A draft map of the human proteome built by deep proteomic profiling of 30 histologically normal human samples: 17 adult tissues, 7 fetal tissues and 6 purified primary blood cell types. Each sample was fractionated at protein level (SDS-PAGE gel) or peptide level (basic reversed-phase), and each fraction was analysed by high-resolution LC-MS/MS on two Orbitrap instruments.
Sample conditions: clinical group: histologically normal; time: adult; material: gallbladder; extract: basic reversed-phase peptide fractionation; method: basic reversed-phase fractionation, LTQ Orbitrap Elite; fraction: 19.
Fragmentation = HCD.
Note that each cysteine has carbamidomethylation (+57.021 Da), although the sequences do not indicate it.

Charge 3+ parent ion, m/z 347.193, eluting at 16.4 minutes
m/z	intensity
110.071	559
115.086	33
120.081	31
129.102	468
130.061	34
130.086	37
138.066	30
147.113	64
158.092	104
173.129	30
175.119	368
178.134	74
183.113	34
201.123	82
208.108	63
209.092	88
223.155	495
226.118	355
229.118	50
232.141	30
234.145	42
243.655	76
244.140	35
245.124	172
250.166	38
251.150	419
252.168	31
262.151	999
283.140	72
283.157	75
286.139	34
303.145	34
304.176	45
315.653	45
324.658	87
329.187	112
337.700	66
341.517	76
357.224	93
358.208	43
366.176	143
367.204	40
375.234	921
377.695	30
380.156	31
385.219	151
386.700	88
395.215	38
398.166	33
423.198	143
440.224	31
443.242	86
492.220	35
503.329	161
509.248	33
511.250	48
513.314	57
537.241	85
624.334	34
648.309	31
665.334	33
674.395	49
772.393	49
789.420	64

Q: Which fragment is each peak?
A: y1 +R 175.119; y2 +S 262.151; y3 +I 375.234; y4 +K 503.329; y4^2+ 252.168; y6 +GN 674.395; y6^2+ 337.700; y7 +D 789.420; y7^2+ 395.215; b2 +HL 251.150; b3 +D 366.176; b4 +G 423.198; b5 +N 537.241; b6 +K 665.334; y1-17 158.092; y2-18 244.140; y2-17 245.124; y3-18 357.224; y3-17 358.208; y4-17^2+ 243.655; y6-17^2+ 329.187; y7-17 772.393; y7-17^2+ 386.700; y8-17^2+ 443.242; b6-17 648.309; b6-17^2+ 324.658; a2 223.155; a5 509.248; precursor-17^3+ 341.517; int IS-28 173.129; int IS-18 183.113; int IS 201.123; int LD 229.118; int LDG 286.139; immonium H 110.071

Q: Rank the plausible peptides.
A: HLDGNKISR [confident]